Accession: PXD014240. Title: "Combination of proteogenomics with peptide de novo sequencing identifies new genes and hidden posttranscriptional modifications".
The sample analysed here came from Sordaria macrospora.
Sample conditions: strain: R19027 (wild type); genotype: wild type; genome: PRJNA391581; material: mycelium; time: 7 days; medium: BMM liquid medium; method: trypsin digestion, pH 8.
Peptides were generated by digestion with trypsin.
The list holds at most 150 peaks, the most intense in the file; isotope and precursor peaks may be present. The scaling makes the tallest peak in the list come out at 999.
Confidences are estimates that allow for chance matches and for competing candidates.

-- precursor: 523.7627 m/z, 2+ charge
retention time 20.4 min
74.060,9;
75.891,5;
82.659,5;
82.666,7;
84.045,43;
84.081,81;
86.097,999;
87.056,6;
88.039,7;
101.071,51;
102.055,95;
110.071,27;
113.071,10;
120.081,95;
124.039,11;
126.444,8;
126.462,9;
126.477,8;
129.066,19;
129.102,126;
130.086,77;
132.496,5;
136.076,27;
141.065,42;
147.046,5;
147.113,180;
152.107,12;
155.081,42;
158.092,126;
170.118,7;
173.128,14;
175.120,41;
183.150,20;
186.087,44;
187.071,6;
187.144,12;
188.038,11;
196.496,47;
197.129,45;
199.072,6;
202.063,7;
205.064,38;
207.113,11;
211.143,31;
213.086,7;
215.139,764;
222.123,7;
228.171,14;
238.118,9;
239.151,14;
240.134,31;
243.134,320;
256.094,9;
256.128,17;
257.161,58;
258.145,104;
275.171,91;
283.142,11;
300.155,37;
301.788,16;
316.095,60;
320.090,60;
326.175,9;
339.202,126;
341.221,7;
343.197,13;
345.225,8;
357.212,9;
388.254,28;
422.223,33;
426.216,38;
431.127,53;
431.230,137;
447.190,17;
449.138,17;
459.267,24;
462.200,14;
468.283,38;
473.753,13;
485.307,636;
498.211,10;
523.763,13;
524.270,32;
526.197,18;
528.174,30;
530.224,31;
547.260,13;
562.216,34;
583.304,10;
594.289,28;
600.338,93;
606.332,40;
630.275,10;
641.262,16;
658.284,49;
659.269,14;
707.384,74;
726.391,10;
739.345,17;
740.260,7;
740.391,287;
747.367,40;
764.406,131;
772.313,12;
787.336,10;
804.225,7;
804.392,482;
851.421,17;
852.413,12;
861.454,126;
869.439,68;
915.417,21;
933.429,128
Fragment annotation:
84.045 → E-H2O immonium
84.081 → K-NH3 immonium
86.097 → L/I immonium
88.039 → D immonium
101.071 → Q immonium
102.055 → E immonium
129.102 → y1-H2O
130.086 → y1-NH3
147.113 → y1
183.150 → int. PL-CO
187.071 → int. EG
205.064 → int. GM[Oxidation]
211.143 → int. PL
213.086 → int. DP
215.139 → a2
243.134 → b2
257.161 → y2-H2O
258.145 → y2-NH3
275.171 → y2
300.155 → b3
320.090 → int. GM[Oxidation]D
339.202 → int. PLQ
388.254 → y3
447.190 → b4
468.283 → y4-NH3
485.307 → y4
523.763 → parent++
562.216 → b5
583.304 → y5-NH3
600.338 → y5
641.262 → b6-H2O
659.269 → b6
740.391 → y7-CH4SO
747.367 → y6
804.392 → y7
869.439 → y8-CH4SO
915.417 → y8-H2O
933.429 → y8
Likeliest peptide: LEGM[Oxidation]DPLQK (confident, 99%)
Modifications: oxidation on M4 | Calculated mass: 1045.5114 Da | Error: -0.5 ppm | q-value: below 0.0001 | Protein match: Cytoskeleton assembly control protein SLA2 (SMACR_05400, A0A8S8ZMF4) | Position in protein: 771-779 | Protein's organism: Sordaria macrospora | Residues whose order the peaks leave open: none